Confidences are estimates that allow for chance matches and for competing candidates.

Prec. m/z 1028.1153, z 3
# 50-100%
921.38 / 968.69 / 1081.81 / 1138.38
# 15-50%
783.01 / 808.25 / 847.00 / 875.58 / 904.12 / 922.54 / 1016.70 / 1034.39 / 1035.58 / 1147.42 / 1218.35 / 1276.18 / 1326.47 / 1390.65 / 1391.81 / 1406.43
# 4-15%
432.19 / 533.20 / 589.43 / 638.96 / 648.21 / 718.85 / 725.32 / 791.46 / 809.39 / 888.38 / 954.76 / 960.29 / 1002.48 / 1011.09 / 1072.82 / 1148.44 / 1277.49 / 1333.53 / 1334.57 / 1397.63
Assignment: (tmt)-DHQDYC(cam)EVC(cam)QQGGEIILC(cam)DTC(cam)PR
Confidence in the match: 0.99
Alternative assignments: none found
Modified residues: a TMT 6/10/11-plex tag on the N-terminus, carbamidomethylation on C6, carbamidomethylation on C9, carbamidomethylation on C18 and carbamidomethylation on C21
Chemical formula: C122[13C]4H197N36[15N]O45S4
Monoisotopic mass: 3081.3252 Da
Error: -0.4 ppm
Matched intensity: 86%
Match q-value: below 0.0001
Precursor neutral mass: 3081.324 Da
Order taken from the database: D1-D4, C6-E7, V8-C9, G13-E14, P22-R23
Ions assigned: 432.19 (y(3)) | 533.20 (y(4)) | 589.43 (b(7)++) | 638.96 (b(8)++ or y(10)++) | 648.21 (y(5)) | 718.85 (b(9)++) | 725.32 (b(4)) | 783.01 (b(10)++) | 808.25 (y(6)) | 809.39 (y(6) iso1) | 847.00 (b(11)++) | 875.58 (b(12)++) | 888.38 (b(5)) | 904.12 (y(15)++ or b(13)++) | 921.38 (y(7)) | 922.54 (y(7) iso1) | 968.69 (b(14)++) | 1034.39 (y(8)) | 1035.58 (y(8) iso1) | 1081.81 (b(16)++) | 1138.38 (b(17)++) | 1147.42 (y(9)) | 1148.44 (y(9) iso1) | 1218.35 (b(18)++) | 1326.47 (b(20)++) | 1333.53 (y(11)) | 1334.57 (y(11) iso1) | 1390.65 (y(12)) | 1391.81 (y(12) iso1) | 1406.43 (b(21)++)

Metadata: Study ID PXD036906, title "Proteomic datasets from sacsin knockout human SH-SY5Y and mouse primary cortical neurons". Sampled organism(s): Mus musculus. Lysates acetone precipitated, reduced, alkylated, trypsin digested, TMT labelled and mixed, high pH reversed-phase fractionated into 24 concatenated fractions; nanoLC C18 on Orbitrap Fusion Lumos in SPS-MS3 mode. The digestion used trypsin. The spectra were recorded with CID fragmentation. Low-resolution MS/MS; allow 0.5 m/z on fragment masses.